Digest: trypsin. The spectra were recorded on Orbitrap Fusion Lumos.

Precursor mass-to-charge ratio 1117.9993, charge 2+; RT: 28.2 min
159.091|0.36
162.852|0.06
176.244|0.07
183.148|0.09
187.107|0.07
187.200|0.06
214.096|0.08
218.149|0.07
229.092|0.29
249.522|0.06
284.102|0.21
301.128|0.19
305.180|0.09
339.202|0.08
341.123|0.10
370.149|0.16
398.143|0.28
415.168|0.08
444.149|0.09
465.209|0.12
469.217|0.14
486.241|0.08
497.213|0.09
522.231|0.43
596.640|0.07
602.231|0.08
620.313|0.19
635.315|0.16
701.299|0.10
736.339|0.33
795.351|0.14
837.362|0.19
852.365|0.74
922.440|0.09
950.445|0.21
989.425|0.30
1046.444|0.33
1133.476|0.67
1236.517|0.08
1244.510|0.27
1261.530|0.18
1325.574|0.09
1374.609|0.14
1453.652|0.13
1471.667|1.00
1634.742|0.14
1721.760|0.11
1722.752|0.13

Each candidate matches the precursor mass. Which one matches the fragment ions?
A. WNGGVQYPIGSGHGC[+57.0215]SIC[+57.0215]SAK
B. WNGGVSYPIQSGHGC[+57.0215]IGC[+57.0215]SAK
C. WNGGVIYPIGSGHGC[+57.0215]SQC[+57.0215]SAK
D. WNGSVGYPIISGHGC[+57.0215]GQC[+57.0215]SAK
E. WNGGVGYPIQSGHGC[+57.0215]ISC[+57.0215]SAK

B, peptide WNGGVSYPIQSGHGC[+57.0215]IGC[+57.0215]SAK. Matched b and y fragment ions: 6 for A, 18 for B, 6 for C, 9 for D and 6 for E.

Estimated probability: 99%
Peak identities: 1471.67 = y14 | 852.37 = y8 | 1133.48 = y11 | 522.23 = y5 | 159.09 = immonium W | 1046.44 = y10 | 736.34 = y14++ | 989.43 = y9 | 229.09 = internal NGG | 398.14 = b4-NH3 | 1244.51 = y12-NH3 | 284.10 = b2-NH3 | 301.13 = b2 | 620.31 = internal PIQSGH | 1261.53 = y12 | 635.32 = y6 | 1634.74 = y15 | 795.35 = y7 | 1374.61 = y13 | 1722.75 = y16 isotope | 1453.65 = y14-H2O | 465.21 = y4 | 1721.76 = y16 | 341.12 = b3-NH3 | 305.18 = y3 | 497.21 = b5-NH3 | 415.17 = b4 | 339.20 = internal PIQ | 218.15 = y2 | 187.11 = internal VS